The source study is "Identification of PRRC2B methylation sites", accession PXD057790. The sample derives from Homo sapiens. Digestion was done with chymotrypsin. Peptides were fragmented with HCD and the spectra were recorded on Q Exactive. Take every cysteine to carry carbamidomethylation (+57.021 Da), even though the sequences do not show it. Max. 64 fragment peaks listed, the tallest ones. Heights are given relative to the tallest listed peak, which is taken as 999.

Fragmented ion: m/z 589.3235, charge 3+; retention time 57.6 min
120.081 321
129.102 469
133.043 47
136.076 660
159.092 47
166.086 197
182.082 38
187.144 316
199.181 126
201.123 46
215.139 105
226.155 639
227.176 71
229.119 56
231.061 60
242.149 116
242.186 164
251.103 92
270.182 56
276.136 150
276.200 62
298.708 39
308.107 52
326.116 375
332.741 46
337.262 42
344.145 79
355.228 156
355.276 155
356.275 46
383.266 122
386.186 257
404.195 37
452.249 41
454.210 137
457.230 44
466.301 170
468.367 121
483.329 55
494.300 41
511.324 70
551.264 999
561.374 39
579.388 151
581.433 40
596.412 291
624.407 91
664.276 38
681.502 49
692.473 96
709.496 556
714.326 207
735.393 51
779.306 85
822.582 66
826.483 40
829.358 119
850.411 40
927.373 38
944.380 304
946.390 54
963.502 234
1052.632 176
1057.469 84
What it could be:
- LKIIQLLDDYPKCF (98%)
PTMs: only the fixed ones
Calculated mass: 1764.9484 Da
Error: +0.1 ppm
Intensity explained: 70%
Bonds covered: 10 of 13
Precursor neutral mass: 1764.949 Da
What each peak is:
120.081 321 Imm-F
129.102 469 none
133.043 47 Imm-C(cam)
136.076 660 Imm-Y
159.092 47 none
166.086 197 y1+
182.082 38 none
187.144 316 none
199.181 126 internal II-CO
201.123 46 internal LD-CO
215.139 105 none
226.155 639 internal PK
227.176 71 internal II
229.119 56 internal LD
231.061 60 internal DD
242.149 116 internal IQ
242.186 164 b2+
251.103 92 none
270.182 56 none
276.136 150 y4++
276.200 62 none
298.708 39 b5++
308.107 52 y2-H2O+
326.116 375 y2+
332.741 46 none
337.262 42 b3-H2O+
344.145 79 internal LDD
355.228 156 none
355.276 155 none
356.275 46 none
383.266 122 none
386.186 257 internal PKC
404.195 37 none
452.249 41 none
454.210 137 y3+
457.230 44 internal LLDD
466.301 170 none
468.367 121 none
483.329 55 internal KIIQ
494.300 41 none
511.324 70 none
551.264 999 y4+
561.374 39 none
579.388 151 b5-NH3+
581.433 40 none
596.412 291 b5+
624.407 91 none
664.276 38 none
681.502 49 a6+
692.473 96 b6-NH3+
709.496 556 b6+
714.326 207 y5+
735.393 51 none
779.306 85 none
822.582 66 b7+
826.483 40 none
829.358 119 y6+
850.411 40 none
927.373 38 none
944.380 304 y7+
946.390 54 none
963.502 234 none
1052.632 176 b9+
1057.469 84 y8+